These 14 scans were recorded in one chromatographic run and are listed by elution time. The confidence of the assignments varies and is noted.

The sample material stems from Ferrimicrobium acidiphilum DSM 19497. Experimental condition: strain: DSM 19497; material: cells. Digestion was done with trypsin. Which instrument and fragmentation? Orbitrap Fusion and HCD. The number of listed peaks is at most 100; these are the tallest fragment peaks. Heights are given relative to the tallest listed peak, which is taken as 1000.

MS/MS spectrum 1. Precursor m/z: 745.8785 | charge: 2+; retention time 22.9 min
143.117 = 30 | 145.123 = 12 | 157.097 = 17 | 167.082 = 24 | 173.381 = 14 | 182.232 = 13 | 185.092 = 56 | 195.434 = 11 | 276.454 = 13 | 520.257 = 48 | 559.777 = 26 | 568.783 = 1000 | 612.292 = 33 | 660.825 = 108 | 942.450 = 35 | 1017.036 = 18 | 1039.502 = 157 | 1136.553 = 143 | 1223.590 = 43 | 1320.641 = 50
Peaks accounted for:
942.450,y9
1039.502,y10 +P
520.257,y10++
1136.553,y11 +P
568.783,y11++
1223.590,y12 +S
612.292,y12++
1320.641,y13 +P
660.825,y13++
559.777,y11-H2O++
143.117,a2
157.097,PS-CO internal
167.082,PS-H2O internal
185.092,PS internal
Rank 1: AVPSPPGTTQSSAYK [0.90]
Chemical formula: C65H103N17O23
Mass error: +0.8 ppm

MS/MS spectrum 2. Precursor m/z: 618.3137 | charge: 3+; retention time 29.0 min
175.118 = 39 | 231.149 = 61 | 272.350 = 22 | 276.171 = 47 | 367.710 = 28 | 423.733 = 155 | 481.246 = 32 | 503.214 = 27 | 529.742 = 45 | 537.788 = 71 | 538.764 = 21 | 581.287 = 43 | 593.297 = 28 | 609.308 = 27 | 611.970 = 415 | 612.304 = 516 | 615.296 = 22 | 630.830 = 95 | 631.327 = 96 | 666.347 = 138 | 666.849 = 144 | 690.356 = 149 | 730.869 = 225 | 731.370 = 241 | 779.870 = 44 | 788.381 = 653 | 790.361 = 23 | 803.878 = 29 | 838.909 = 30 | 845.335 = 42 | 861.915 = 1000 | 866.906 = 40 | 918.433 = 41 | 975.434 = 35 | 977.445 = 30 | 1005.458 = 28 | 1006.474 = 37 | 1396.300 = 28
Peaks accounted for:
175.118,y1 +R
690.356,y6
423.733,y7++ +R
481.246,y8++ +D
537.788,y9++ +L
630.830,y10++ +W
666.347,y11++ +A
730.869,y12++ +E
788.381,y13++ +D
861.915,y14++ +F
276.171,b2 +KF
581.287,b9++
838.909,b14++
779.870,y13-NH3++
503.214,b4-NH3
611.970,p-NH3+++
612.304,p-NH3+++ 13C
631.327,y10++ 13C
666.849,y11++ 13C
731.370,y12++ 13C
Rank 1: KFDEAWLDRPPYSAR with an M+2 precursor [0.99]
Chemical formula: C85H123N23O24

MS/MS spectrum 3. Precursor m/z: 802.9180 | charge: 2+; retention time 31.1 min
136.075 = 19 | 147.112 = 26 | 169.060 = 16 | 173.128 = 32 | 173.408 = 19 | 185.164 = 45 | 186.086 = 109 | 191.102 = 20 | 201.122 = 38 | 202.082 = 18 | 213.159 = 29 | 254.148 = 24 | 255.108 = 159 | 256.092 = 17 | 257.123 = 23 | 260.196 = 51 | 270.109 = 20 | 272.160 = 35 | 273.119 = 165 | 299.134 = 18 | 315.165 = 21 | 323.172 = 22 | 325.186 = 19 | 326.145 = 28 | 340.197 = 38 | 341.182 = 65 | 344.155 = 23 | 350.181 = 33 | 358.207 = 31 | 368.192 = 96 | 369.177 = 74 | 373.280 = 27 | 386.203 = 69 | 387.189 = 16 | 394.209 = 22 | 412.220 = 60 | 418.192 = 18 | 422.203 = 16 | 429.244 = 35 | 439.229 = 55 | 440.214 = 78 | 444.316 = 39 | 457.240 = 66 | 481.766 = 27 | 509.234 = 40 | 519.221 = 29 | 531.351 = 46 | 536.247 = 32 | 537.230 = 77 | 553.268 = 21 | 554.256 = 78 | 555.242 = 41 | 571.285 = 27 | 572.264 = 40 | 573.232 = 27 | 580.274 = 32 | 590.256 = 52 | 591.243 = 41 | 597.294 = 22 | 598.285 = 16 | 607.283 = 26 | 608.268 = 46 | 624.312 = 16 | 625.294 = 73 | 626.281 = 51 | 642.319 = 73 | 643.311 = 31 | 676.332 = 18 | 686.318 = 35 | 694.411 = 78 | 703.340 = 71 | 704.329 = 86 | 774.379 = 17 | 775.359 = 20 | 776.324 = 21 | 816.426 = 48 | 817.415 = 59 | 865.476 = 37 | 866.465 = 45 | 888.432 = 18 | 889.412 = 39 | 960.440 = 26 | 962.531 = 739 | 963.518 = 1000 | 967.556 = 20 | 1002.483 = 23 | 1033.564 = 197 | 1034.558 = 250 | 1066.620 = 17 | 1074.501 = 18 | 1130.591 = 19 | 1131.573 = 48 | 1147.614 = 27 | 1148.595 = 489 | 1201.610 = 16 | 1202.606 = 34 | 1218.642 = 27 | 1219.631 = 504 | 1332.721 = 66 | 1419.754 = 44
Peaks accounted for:
147.112,y1 +K
260.196,y2 +I
373.280,y3 +I
444.316,y4 +A
531.351,y5 +S
694.411,y6 +Y
866.465,y8 +GN(+0.98)
963.518,y9 +P
1034.558,y10 +A
1148.595,y11 +N
1219.631,y12 +A
1332.721,y13 +L
1419.754,y14 +S
186.086,b2 +AN
273.119,b3 +S
386.203,b4 +L
457.240,b5 +A
571.285,b6 +N
642.319,b7 +A
1074.501,b11
1130.591,y11-H2O
1131.573,y11-NH3
1201.610,y12-H2O
1202.606,y12-NH3
169.060,b2-NH3
255.108,b3-H2O
256.092,b3-NH3
368.192,b4-H2O
369.177,b4-NH3
439.229,b5-H2O
440.214,b5-NH3
553.268,b6-H2O
554.256,b6-NH3
624.312,b7-H2O
625.294,b7-NH3
358.207,a4
429.244,a5
173.128,SL-CO internal
201.122,SL internal
202.082,NS internal
254.148,SLA-H2O internal
257.123,ANA internal
270.109,PGN(+0.98) internal
272.160,SLA internal
315.165,NSL internal
591.243,PGN(+0.98)YSA internal
136.075,immonium Y
Rank 1: ANSLANAPGN(+0.98)YSAIIK [0.55]; ANSLAN(+0.98)APGNYSAIIK [0.40]

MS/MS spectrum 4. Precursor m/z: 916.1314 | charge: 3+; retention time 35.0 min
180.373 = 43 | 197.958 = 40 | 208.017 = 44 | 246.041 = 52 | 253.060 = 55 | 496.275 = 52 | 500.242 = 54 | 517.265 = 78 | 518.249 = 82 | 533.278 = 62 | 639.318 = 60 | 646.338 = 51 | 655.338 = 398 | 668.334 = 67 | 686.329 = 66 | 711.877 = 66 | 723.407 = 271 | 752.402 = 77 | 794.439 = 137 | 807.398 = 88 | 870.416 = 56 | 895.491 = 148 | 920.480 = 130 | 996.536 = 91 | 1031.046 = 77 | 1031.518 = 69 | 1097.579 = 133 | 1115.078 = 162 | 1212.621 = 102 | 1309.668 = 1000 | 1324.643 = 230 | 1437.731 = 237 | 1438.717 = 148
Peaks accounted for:
496.275,y4
723.407,y7 +GAV
794.439,y8 +A
895.491,y9 +T
996.536,y10 +T
1097.579,y11 +T
1212.621,y12 +D
1309.668,y13 +P
655.338,y13++
711.877,y14++ +L
1031.046,y21++
1115.078,y23++ +PA
518.249,b5
686.329,b7 +PA
870.416,b9 +PS
1324.643,b14
1437.731,b15 +L
646.338,y13-H2O++
500.242,b5-H2O
668.334,b7-H2O
Rank 1: TSLSQ(+0.98)PAPSPTAANLPDTTTAGAVSVYK [0.80]

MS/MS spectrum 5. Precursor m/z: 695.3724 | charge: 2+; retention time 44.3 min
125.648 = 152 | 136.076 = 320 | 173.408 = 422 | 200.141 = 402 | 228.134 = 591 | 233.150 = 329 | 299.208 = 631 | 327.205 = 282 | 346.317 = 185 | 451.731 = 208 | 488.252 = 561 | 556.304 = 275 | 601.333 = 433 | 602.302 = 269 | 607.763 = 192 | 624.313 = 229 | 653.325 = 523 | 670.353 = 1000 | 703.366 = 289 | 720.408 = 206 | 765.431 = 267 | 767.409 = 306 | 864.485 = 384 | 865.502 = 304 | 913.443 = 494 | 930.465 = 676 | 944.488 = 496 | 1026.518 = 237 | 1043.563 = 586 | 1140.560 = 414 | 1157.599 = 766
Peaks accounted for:
233.150,y2 +LT
228.134,b3 +LGG
327.205,b4 +V
556.304,b6 +TQ
670.353,b7 +N
767.409,b8 +P
930.465,b9 +Y
1043.563,b10 +L
1157.599,b11 +N
703.366,y6-NH3
944.488,y8-H2O
653.325,b7-NH3
913.443,b9-NH3
1026.518,b10-NH3
1140.560,b11-NH3
200.141,a3
299.208,a4
488.252,NPYL internal
601.333,PYLNL internal
136.076,immonium Y
Rank 1: LGGVTQNPYLNLT [0.99]
Chemical formula: C62H100N16O20
Mass error: +0.2 ppm

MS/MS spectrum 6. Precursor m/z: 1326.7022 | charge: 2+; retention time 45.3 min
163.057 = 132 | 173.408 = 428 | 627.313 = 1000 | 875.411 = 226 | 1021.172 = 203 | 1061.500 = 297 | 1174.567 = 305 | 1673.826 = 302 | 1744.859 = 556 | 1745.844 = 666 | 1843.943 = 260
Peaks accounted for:
627.313,y5
875.411,y7 +TF
1061.500,y9 +AD
1174.567,y10 +I
1673.826,y16
1744.859,y17 +A
1843.943,y18 +V
Rank 1: LLQGVGGALVAANSGAVIADTFPPEQ(+0.98)R [0.85]
Chemical formula: C117H190N32O38
Mass error: -0.8 ppm

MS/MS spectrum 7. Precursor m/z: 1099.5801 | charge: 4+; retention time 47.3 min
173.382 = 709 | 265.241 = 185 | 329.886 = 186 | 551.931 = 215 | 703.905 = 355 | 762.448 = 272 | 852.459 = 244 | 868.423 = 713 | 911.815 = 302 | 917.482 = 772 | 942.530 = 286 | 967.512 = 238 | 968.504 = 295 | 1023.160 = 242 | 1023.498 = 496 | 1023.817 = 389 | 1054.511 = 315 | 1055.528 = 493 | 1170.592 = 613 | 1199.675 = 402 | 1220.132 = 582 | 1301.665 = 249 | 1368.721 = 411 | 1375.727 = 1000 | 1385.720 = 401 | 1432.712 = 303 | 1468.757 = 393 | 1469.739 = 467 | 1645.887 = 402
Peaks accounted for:
1368.721,y12
1170.592,y21++
1220.132,y22++ +V
1375.727,y25++ +PTI
917.482,y25+++
1468.757,y27++ +GE
1645.887,b15
Rank 1: IKPPYFPAVIGLYGEPTIVN(+0.98)NVETVSNLPWIVQHGGEAFK [0.25]; IKPPYFPAVIGLYGEPTIVNN(+0.98)VETVSNLPWIVQHGGEAFK [0.20]; IKPPYFPAVIGLYGEPTIVNNVETVSN(+0.98)LPWIVQHGGEAFK [0.10]

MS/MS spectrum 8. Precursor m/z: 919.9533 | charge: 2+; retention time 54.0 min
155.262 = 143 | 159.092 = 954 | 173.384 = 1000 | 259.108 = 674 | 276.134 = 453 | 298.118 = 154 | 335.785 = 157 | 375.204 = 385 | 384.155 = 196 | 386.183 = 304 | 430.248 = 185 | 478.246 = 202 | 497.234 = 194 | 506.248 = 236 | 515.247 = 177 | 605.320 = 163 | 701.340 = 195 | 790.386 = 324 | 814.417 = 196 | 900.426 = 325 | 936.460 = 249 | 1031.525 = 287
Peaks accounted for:
276.134,y2 +WA
790.386,y7
375.204,b3 +LFN
506.248,b4 +M
605.320,b5 +V
936.460,b8 +ETT
1031.525,b9-H2O
159.092,immonium W
Rank 1: LFNMVETTILDGTQWA [0.90]
Chemical formula: C83H127N19O26S
Mass error: +0.0 ppm

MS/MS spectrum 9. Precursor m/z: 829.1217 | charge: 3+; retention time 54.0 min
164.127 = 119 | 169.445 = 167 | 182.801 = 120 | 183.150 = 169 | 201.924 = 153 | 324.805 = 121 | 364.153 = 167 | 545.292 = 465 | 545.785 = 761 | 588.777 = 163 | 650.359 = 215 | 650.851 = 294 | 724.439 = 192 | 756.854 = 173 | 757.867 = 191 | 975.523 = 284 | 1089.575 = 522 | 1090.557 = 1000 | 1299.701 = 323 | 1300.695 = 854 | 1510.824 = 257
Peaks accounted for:
1090.557,y10
545.785,y10++
1300.695,y12 +PL
650.851,y12++
1510.824,y14 +PI
975.523,b9
Rank 1: YQAVPVLGFPIPLPGDAFQ(+0.98)VLSR [0.40]; YQ(+0.98)AVPVLGFPIPLPGDAFQVLSR [0.15]

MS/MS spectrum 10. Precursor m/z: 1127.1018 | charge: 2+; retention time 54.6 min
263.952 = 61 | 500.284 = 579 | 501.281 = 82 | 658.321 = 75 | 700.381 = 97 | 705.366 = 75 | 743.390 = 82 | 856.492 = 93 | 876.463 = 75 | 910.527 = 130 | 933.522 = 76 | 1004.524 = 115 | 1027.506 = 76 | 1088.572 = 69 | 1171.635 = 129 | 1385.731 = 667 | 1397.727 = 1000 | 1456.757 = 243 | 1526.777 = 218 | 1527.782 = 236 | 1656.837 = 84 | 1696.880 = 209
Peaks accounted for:
500.284,y4
910.527,y8
1171.635,y11 +SSS
1397.727,y13 +PQ(+0.98)
1526.777,y14 +E
1696.880,y16 +GL
856.492,b9
1527.782,y14 13C
Rank 1: VLSGSLGLEPQ(+0.98)SSSPLSIPIDR [0.90]
Chemical formula: C98H165N25O35
Mass error: -0.4 ppm

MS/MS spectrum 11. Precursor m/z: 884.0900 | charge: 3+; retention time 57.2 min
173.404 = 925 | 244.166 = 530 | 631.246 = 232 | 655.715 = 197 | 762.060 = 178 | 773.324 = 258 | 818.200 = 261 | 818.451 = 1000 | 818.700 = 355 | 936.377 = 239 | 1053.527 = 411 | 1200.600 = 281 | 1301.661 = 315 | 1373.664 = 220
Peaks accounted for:
244.166,y2 +PK
1053.527,y8
1200.600,y9 +F
1301.661,y10 +T
631.246,b6
773.324,b8 +AA
936.377,b9 +Y
Rank 1: AC(+57.02)QEAAAAYLDLATFFEQEYLPK with an M+1 precursor [0.90]
Chemical formula: C121H177N27O38S

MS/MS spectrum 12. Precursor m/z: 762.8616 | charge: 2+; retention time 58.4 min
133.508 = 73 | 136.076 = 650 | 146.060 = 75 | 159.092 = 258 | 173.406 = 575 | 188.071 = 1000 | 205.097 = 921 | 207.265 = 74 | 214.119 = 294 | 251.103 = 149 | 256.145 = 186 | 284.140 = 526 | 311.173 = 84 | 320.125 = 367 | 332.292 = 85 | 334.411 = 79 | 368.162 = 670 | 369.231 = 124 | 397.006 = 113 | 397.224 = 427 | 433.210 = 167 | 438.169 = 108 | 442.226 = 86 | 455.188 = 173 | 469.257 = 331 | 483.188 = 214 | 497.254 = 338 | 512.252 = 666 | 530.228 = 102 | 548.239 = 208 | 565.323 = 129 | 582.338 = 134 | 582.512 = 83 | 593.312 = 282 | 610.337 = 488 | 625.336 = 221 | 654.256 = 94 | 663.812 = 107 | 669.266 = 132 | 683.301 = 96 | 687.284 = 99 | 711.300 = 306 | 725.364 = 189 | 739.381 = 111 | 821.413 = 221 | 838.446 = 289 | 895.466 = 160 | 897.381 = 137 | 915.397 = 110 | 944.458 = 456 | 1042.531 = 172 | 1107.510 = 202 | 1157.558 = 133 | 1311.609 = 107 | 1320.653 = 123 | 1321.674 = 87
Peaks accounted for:
205.097,y1 +W
368.162,y2 +Y
483.188,y3 +D
687.284,y5 +GF
915.397,y7 +DL
1311.609,y10 +PWI
214.119,b2 +VN
311.173,b3 +P
497.254,b4 +W
610.337,b5 +I
725.364,b6 +D
838.446,b7 +L
895.466,b8 +G
1042.531,b9 +F
1157.558,b10 +D
669.266,y5-H2O
897.381,y7-H2O
593.312,b5-NH3
821.413,b7-NH3
469.257,a4
582.338,a5
256.145,PW-CO internal
284.140,PW internal
320.125,GFD internal
397.224,PWI internal
433.210,DLGF internal
512.252,PWID internal
625.336,PWIDL internal
136.076,immonium Y
159.092,immonium W
Rank 1: VNPWIDLGFDYW [0.99]
Chemical formula: C76H97N15O19
Mass error: +0.1 ppm

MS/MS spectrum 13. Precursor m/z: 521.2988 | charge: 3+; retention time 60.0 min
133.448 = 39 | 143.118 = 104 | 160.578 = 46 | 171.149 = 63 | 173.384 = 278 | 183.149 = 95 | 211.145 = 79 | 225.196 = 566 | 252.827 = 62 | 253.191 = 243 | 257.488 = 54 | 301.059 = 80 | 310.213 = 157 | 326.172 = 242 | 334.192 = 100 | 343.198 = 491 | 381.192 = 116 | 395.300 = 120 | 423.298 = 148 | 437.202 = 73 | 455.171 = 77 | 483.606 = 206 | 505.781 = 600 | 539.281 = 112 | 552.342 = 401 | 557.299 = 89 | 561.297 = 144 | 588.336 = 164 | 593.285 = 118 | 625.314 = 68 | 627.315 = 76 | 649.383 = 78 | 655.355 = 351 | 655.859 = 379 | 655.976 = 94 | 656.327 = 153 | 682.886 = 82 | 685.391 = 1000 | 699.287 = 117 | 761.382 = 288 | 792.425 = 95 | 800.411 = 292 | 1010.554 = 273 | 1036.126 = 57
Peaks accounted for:
588.336,y5
685.391,y6 +P
343.198,y6++
800.411,y7 +D
1010.554,y9 +PI
505.781,y9++
655.355,y12++ +GLE
253.191,b2 +(+26.02)-LL
310.213,b3 +G
423.298,b4 +L
552.342,b5 +E
334.192,y6-H2O++
561.297,y10-H2O++
225.196,a2
395.300,a4
183.149,PI-CO internal
211.145,PI internal
326.172,PID internal
539.281,PPKSE internal
655.859,y12++ 13C
Rank 1: (+26.02)-LLGLEPIDPPKSEK [0.85]
Mass error: -1.1 ppm

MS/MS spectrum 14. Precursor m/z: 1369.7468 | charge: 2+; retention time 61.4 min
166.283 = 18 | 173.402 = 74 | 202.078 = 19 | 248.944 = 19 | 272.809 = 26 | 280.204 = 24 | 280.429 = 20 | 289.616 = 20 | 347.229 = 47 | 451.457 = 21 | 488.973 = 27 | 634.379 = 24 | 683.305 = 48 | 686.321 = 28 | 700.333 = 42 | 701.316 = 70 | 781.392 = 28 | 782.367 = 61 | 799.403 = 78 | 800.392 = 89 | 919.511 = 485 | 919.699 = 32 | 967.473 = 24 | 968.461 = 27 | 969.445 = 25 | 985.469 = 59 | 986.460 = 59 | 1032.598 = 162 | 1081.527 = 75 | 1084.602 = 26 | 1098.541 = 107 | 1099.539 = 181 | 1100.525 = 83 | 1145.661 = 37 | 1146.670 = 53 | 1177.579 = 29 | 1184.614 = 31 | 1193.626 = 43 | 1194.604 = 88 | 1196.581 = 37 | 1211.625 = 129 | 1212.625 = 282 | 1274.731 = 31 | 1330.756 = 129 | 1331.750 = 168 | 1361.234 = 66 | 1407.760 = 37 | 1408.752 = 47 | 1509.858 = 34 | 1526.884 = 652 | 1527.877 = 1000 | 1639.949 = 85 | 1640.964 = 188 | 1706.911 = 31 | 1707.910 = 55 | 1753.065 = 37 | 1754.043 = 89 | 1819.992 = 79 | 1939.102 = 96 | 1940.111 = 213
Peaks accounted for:
347.229,y3 +SLK
634.379,y6 +TSV
919.511,y9 +PTS
1032.598,y10 +L
1274.731,y12 +Q(+0.98)I
1331.750,y13 +G
1527.877,y15 +PV
1640.964,y16 +L
1754.043,y17 +L
1940.111,y19 +GE
700.333,b7
799.403,b8 +V
985.469,b10 +GE
1098.541,b11 +L
1211.625,b12 +L
1407.760,b14 +PV
1706.911,b17 +GQ(+0.98)I
1819.992,b18 +L
1509.858,y15-H2O
683.305,b7-NH3
781.392,b8-H2O
782.367,b8-NH3
967.473,b10-H2O
1081.527,b11-NH3
1193.626,b12-H2O
1194.604,b12-NH3
1361.234,p-NH3++
1408.752,b14 13C
1707.910,b17 13C
Rank 1: INSEGAQVGELLPVGQ(+0.98)ILPTSTSVSLK [0.45]